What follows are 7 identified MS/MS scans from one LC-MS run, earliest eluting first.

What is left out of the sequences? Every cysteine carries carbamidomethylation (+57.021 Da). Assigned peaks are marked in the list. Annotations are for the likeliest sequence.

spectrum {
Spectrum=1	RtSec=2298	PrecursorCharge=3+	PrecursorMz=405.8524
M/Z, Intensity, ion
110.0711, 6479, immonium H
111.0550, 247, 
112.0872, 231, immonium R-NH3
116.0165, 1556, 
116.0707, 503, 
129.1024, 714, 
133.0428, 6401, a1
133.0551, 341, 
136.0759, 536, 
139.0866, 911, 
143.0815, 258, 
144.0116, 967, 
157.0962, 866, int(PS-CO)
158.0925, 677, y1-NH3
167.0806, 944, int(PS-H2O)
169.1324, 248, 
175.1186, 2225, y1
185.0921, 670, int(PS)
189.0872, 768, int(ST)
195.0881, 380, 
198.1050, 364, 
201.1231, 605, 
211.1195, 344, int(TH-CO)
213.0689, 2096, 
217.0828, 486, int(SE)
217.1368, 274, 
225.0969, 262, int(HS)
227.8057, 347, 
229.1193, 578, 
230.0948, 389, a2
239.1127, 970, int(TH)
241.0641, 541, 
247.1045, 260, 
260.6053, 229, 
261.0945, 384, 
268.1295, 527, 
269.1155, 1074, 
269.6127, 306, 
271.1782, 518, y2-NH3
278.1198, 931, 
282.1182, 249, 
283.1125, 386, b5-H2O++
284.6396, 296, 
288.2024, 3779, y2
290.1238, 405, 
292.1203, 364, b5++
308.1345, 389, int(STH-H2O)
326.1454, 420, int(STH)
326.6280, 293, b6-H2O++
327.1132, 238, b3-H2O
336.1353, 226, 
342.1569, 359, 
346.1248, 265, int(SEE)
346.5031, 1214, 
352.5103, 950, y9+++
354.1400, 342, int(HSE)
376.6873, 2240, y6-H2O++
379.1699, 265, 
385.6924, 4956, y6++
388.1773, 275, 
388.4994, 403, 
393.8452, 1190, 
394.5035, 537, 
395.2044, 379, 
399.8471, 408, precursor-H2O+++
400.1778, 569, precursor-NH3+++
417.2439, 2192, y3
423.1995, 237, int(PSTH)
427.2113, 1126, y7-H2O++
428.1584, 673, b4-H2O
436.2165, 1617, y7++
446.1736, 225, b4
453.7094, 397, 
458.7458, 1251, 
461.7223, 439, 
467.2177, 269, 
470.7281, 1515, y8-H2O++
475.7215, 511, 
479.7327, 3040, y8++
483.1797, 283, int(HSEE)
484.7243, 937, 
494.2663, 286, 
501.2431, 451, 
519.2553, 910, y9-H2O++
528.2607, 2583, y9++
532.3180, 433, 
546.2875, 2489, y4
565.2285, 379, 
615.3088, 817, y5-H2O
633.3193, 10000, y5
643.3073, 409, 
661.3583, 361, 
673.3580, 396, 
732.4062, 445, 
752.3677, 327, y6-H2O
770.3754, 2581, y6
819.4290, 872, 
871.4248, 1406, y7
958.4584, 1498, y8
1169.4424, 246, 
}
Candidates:
#1 CPSTHSEELR - confident

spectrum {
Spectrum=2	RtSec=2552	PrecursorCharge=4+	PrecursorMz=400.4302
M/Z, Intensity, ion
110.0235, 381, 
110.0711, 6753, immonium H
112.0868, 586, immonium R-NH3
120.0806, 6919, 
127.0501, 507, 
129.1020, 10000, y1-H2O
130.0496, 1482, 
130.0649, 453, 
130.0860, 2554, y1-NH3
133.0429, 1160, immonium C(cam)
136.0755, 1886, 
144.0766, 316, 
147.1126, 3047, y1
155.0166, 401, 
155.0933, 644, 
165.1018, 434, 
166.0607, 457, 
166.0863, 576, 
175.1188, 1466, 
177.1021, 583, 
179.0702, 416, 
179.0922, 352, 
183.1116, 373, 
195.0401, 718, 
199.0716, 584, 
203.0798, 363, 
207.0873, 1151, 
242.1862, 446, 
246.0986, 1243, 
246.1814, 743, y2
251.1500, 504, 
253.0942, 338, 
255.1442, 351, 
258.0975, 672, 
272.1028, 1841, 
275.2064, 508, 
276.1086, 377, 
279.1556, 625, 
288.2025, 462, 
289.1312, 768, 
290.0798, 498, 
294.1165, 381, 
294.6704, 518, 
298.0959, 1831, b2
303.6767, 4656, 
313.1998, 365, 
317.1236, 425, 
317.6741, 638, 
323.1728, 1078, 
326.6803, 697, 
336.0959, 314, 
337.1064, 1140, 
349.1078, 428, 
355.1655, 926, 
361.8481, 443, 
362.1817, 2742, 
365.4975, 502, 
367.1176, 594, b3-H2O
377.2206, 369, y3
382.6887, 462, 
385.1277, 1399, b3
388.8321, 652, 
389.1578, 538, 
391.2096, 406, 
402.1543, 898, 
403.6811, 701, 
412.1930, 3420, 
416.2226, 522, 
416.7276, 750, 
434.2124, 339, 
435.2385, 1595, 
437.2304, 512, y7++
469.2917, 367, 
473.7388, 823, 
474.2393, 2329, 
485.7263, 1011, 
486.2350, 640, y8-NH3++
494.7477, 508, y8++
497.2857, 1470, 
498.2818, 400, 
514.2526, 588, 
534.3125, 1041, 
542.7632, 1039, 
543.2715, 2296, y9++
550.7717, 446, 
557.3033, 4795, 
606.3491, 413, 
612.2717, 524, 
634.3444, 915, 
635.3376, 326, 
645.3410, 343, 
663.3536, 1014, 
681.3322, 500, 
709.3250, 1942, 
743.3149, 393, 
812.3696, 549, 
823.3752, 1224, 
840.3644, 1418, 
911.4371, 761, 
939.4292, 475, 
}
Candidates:
#1 HCSEPDRPNEMVK - confident

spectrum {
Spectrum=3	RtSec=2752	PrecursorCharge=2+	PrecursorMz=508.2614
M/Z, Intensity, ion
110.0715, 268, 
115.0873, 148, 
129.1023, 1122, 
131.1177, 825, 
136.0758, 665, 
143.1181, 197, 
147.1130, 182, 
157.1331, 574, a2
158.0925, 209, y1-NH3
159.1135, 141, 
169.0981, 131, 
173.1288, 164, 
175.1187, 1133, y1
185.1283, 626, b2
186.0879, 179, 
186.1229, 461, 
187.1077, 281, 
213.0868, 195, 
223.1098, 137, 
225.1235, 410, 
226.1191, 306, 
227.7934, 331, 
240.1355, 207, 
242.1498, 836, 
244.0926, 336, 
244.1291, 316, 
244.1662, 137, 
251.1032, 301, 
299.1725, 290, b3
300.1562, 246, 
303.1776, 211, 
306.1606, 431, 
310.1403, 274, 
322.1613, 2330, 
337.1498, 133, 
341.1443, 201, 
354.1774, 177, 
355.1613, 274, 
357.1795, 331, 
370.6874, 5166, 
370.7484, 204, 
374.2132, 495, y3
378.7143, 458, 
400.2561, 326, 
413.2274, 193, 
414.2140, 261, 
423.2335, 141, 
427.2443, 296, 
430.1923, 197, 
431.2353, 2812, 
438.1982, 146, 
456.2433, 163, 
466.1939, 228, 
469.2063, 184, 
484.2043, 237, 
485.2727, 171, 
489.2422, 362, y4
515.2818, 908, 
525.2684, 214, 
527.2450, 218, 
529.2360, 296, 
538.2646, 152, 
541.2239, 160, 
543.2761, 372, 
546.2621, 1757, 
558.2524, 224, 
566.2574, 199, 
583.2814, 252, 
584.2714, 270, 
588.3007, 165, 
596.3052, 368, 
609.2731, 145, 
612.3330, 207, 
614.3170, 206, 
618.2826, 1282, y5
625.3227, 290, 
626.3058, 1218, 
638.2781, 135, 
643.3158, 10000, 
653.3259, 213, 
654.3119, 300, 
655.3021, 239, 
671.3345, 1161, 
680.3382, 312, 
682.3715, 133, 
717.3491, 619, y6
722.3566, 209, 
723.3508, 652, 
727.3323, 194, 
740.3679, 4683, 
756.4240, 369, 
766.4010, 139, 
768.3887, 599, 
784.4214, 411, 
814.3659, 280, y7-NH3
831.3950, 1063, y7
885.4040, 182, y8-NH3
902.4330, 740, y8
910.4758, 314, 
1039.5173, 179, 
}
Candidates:
#1 LANVEDQAR - fairly confident

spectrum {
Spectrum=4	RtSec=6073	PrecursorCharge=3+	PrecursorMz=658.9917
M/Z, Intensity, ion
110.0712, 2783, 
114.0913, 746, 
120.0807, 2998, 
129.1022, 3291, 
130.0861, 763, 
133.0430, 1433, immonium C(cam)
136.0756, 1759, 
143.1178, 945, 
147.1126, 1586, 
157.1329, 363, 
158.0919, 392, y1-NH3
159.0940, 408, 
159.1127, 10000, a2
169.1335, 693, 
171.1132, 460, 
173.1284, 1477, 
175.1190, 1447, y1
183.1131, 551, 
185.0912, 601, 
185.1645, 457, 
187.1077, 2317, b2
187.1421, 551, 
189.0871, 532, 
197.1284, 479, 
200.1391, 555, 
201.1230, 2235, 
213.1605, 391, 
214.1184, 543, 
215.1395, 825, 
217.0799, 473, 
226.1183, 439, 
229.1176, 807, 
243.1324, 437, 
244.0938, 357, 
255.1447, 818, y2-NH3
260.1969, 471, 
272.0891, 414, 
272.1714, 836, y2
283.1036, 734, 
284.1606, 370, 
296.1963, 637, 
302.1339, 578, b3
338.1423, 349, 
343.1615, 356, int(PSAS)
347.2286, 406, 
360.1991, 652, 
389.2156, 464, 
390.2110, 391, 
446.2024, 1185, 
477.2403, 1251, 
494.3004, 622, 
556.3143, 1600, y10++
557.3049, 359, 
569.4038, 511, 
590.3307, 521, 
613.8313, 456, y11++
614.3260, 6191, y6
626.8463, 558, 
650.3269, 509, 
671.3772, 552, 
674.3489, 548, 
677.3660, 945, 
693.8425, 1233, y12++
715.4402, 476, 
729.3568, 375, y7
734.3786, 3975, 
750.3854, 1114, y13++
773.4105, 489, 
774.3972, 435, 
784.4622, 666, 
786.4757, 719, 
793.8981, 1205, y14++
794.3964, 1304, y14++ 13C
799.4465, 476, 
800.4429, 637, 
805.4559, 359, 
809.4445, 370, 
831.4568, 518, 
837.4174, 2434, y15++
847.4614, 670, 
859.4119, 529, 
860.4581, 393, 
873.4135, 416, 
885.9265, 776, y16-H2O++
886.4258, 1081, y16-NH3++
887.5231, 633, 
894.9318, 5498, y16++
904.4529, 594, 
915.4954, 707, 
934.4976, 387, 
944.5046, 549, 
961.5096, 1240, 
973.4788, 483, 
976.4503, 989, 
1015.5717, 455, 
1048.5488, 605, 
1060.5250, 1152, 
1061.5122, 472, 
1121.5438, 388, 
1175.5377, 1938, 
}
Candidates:
#1 SVDSSLCDLLRDPSASPR - confident
Apparently also in the isolation window: LSKNEVLMVNIGSLSTGGR (3+, m/z 659.02): b2 201.1230, y4 390.2110, y5 477.2403, b6 671.3772, y8 734.3786, y9 847.4614, b8 915.4954, y10 961.5096

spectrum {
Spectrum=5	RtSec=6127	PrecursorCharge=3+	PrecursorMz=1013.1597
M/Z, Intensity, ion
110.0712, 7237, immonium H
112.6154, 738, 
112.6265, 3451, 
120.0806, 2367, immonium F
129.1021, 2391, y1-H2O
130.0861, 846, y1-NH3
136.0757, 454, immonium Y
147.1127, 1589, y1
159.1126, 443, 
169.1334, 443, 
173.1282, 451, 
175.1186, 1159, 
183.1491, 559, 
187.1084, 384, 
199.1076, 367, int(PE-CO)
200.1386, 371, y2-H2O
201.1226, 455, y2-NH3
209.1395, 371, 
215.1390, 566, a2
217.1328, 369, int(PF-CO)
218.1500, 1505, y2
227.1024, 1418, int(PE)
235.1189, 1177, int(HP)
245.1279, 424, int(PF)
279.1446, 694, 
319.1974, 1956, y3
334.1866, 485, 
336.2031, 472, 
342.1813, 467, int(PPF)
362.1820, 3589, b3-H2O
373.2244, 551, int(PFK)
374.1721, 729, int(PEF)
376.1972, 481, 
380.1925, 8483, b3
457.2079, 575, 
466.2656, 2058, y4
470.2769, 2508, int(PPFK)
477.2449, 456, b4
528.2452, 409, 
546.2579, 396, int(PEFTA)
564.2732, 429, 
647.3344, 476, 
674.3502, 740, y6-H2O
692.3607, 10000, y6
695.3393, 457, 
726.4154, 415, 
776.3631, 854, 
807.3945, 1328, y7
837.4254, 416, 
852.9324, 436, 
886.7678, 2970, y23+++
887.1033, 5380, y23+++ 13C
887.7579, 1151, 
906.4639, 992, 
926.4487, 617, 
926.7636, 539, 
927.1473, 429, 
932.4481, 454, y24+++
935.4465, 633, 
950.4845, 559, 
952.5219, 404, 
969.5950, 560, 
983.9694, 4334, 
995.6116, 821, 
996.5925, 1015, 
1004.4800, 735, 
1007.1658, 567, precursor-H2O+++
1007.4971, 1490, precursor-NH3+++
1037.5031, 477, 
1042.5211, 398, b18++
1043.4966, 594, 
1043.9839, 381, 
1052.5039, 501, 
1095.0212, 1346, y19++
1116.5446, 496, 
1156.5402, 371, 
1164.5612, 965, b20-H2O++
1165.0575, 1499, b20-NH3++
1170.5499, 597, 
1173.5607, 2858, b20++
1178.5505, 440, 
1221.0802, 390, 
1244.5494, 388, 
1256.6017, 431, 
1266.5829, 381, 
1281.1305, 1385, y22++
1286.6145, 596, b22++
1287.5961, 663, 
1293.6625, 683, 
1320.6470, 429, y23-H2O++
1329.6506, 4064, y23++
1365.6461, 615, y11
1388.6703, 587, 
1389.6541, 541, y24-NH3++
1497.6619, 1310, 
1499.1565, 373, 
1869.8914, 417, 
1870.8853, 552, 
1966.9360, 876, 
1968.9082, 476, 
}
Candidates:
#1 EIHPPFKPATGRPEDTFYFDPEFTAK - fairly confident

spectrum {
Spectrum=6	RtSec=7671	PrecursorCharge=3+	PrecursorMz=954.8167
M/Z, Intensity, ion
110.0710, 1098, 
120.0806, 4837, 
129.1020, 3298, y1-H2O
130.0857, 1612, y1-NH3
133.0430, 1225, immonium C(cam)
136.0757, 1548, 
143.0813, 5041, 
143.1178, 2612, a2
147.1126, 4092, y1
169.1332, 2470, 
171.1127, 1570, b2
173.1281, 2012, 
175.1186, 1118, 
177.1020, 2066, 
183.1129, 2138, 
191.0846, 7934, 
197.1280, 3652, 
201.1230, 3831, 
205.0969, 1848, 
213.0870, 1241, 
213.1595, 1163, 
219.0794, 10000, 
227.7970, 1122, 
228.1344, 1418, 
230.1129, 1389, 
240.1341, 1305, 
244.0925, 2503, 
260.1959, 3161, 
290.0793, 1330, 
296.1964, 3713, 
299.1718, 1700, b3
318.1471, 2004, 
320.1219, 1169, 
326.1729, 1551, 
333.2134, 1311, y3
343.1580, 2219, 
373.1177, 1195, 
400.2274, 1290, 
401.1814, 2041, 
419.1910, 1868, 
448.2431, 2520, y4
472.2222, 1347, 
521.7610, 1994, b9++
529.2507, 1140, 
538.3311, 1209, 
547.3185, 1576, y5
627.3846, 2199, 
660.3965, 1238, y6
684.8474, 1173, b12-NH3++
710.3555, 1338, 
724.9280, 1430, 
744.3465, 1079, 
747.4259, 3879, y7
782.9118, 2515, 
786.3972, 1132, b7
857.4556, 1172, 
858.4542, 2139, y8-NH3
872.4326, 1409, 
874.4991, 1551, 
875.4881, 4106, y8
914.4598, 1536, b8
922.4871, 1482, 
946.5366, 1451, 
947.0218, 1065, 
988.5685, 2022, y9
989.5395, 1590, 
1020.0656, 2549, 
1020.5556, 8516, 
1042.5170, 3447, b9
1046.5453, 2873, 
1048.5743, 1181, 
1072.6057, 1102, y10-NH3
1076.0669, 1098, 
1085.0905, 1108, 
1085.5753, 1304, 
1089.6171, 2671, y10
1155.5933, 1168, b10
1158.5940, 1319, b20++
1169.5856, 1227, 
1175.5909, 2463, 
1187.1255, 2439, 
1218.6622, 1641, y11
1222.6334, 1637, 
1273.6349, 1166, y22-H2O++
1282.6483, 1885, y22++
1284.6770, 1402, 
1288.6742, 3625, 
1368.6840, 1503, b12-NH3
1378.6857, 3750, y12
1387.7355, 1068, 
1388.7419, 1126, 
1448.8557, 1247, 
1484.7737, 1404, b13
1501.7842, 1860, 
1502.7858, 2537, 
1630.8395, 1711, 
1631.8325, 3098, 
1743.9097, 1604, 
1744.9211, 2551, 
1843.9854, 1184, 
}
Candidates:
#1 AVQTEKEQQIETVCETIQSLVDSVK - confident

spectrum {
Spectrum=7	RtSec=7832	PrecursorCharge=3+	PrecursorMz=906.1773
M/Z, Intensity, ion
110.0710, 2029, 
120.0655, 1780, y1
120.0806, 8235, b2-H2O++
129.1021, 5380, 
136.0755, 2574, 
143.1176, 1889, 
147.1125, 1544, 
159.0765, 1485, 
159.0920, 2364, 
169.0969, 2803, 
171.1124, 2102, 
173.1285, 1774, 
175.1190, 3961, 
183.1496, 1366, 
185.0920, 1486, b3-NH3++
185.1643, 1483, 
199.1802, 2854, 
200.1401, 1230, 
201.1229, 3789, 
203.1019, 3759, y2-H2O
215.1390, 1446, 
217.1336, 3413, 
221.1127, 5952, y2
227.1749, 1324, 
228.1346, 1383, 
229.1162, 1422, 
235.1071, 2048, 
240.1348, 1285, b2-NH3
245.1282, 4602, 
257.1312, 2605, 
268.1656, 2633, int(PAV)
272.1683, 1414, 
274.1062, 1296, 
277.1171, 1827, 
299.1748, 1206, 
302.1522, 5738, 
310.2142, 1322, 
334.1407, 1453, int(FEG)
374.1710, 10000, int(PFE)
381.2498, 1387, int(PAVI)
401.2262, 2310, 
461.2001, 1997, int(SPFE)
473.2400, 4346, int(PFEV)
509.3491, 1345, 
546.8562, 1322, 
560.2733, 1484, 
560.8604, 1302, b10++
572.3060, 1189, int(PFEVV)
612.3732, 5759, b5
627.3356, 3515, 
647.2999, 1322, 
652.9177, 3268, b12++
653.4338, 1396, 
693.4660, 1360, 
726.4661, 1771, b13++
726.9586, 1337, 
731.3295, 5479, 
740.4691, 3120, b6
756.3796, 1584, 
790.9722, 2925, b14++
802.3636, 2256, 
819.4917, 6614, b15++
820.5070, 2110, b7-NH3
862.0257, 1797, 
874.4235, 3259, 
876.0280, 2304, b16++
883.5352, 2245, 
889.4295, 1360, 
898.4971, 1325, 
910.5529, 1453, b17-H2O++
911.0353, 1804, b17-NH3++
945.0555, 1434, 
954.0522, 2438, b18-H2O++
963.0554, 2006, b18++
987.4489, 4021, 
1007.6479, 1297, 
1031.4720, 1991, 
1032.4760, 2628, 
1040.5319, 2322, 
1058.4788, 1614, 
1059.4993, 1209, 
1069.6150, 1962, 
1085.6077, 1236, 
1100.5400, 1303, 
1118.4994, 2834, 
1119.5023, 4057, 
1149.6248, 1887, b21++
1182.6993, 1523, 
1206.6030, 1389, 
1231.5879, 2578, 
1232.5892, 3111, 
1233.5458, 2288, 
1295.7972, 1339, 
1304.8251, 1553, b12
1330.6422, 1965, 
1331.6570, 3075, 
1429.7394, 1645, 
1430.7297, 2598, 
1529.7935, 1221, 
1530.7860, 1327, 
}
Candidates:
#1 KQELLKPAVILAFEGISSPFEVVTT - confident
Apparently also in the isolation window: GLMVITGSESPIVVVLSGSMEPAFHR (3+, m/z 905.14): b2 171.1124, y1 175.1190, b3 302.1522, y5 627.3356, y6 756.3796, y9 1031.4720, y10 1118.4994, y11 1231.5879

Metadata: Biological source: Mus musculus. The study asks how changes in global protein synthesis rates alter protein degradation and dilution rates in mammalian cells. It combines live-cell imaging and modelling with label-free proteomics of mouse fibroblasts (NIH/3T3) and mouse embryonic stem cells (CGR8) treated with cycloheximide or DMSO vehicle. Protease for the digest: trypsin. Run on Orbitrap Exploris 480, fragmented with HCD.